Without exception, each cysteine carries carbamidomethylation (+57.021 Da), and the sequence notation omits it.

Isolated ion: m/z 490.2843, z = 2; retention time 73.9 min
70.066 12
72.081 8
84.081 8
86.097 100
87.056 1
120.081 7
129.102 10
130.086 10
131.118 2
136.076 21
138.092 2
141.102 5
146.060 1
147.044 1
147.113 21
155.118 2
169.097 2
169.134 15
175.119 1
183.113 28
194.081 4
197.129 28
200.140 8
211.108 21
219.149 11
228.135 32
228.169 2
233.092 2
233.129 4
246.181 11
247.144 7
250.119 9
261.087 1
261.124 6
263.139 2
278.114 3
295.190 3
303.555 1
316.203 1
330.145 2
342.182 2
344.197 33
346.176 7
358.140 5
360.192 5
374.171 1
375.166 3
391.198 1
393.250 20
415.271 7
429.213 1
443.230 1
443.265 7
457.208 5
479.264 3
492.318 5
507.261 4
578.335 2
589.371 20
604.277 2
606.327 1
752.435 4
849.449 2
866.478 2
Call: LNYPVFVK (firm)
Modifications: none | Bonds covered: 7 of 7 | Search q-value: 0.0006 | From protein: D-alanine--D-alanine ligase (ddl, P63891) | Protein's organism: Staphylococcus aureus | Order taken from the database: none
Fragment matches:
70.066 → imm P
72.081 → imm V
84.081 → imm K-NH3
86.097 → imm L/I
87.056 → imm N
120.081 → imm F
129.102 → y1-H2O
130.086 → y1-NH3
136.076 → imm Y
147.113 → y1
169.134 → PV-CO internal
197.129 → PV internal
200.140 → a2
211.108 → b2-NH3
219.149 → VF-CO internal
228.135 → b2
228.169 → y2-H2O
233.129 → YP-CO internal
246.181 → y2
247.144 → VF internal
250.119 → NY-CO internal
261.124 → YP internal
278.114 → NY internal
295.190 → y5++
344.197 → PVF internal
360.192 → YPV internal
374.171 → b3-NH3
375.166 → NYP internal
391.198 → b3
393.250 → y3
443.265 → PVFV internal
492.318 → y4
507.261 → YPVF internal
589.371 → y5
752.435 → y6
849.449 → y7-NH3
866.478 → y7

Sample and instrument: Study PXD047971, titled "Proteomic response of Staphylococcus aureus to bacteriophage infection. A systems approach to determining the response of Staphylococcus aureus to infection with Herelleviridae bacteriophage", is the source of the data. The biological source of the sample is Staphylococcus aureus. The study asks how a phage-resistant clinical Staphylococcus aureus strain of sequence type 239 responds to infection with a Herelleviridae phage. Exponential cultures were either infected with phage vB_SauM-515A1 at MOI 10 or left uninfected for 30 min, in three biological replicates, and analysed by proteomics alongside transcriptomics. Digestion was done with trypsin. The instrument in this experiment was Q Exactive HF.